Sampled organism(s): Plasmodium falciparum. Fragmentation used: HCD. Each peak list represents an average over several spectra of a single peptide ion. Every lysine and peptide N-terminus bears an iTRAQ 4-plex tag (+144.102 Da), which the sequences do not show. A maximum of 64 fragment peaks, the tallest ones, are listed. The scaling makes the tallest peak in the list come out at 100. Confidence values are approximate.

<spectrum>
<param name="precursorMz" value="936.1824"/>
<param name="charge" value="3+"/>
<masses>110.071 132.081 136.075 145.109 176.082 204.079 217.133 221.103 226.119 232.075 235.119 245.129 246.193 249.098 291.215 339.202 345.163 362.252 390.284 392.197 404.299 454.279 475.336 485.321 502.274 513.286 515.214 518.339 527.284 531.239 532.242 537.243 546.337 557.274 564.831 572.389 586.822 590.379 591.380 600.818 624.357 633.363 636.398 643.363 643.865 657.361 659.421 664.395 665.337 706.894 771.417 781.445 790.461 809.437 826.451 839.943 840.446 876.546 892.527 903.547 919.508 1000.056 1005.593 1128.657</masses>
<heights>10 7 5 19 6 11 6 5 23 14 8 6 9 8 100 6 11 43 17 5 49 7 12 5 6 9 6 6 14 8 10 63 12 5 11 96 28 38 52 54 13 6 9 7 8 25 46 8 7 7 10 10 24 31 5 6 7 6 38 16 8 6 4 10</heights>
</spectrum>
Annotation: 110.071 [immonium H]; 136.075 [immonium Y]; 145.109 [intact tag]; 217.133 [internal-PF-CO]; 226.119 [internal-PQ]; 235.119 [internal-HP]; 245.129 [internal-PF]; 291.215 [y1]; 339.202 [internal-PQI]; 362.252 [y2]; 392.197 [internal-PFF]; 475.336 [y3]; 502.274 [internal-NDK]; 527.284 [b6++]; 537.243 [b3]; 557.274 [internal-PQIMS]; 564.831 [y9++]; 572.389 [y4]; 600.818 [b7++]; 624.357 [y10-H2O++]; 633.363 [y10++]; 657.361 [b8++]; 659.421 [y5]; 664.395 [internal-KPFF]; 706.894 [b9++]; 771.417 [b10++]; 781.445 [a4]; 790.461 [y6]; 809.437 [b4]; 839.943 [b11++]; 840.446 [b11++ isotope]; 903.547 [y7]; 1128.657 [y9]
Peptide matches:
1. YNDKPFFIVEHPQIMSPLAK: 99%
PTMs: only the fixed ones; Theoretical neutral mass: 2805.5253 Da; Explained intensity: 63%; Bond coverage: 15 of 19; Residues whose order the peaks leave open: Y1-D3, P5-F6, P12-Q13